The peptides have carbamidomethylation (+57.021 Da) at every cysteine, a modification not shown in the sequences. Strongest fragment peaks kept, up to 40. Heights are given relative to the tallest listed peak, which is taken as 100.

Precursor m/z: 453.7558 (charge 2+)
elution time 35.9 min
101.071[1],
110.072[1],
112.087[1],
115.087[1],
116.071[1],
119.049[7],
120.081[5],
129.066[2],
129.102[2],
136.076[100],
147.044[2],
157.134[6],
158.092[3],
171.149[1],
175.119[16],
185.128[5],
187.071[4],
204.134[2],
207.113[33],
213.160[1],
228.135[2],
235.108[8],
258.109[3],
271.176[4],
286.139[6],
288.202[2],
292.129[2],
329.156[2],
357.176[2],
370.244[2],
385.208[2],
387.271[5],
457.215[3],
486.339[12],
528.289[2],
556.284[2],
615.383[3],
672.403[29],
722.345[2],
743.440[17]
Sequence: YAGEVVLR
Match confidence: 99%
Alternative assignments: none close
Mods: none; Calculated monoisotopic mass: 905.4971 Da; Mass error: -0.0 ppm; Backbone bonds with an ion: 7 of 7; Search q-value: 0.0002; Protein match: Large ribosomal subunit protein uL6 (rplF, Q31L21); Position in protein: 164-171; Organism: Synechococcus elongatus; Order taken from the database: none
Fragment matches:
ion	m/z
int. AG-28	101.071
Imm-R-17	112.087
int. AG	129.066
Imm-Y	136.076
y1-17	158.092
y1	175.119
int. GE	187.071
a2	207.113
int. VL	213.160
b2	235.108
int. AGE	258.109
y2-17	271.176
int. GEV	286.139
y2	288.202
b3	292.129
int. AGEV	357.176
y3-17	370.244
int. GEVV	385.208
y3	387.271
y4	486.339
y5	615.383
y6	672.403
y7	743.440

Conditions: The origin of the sample is Synechococcus elongatus PCC 7942 = FACHB-805. Isolated thylakoid membranes digested in-solution with trypsin (Rapigest, ammonium bicarbonate), C18 StageTip desalting; nanoLC-MS/MS on a Q Exactive in data-dependent top-10 mode; label-free quantification in Progenesis QI. Recorded for this sample: strain: PCC 7942; material: isolated thylakoid membranes; genotype: wild type; medium: BG11; treatment: growth light (40 µmol photons m-2 s-1); time: 14 days. For digestion, trypsin was used. What were the spectra measured on? Q Exactive.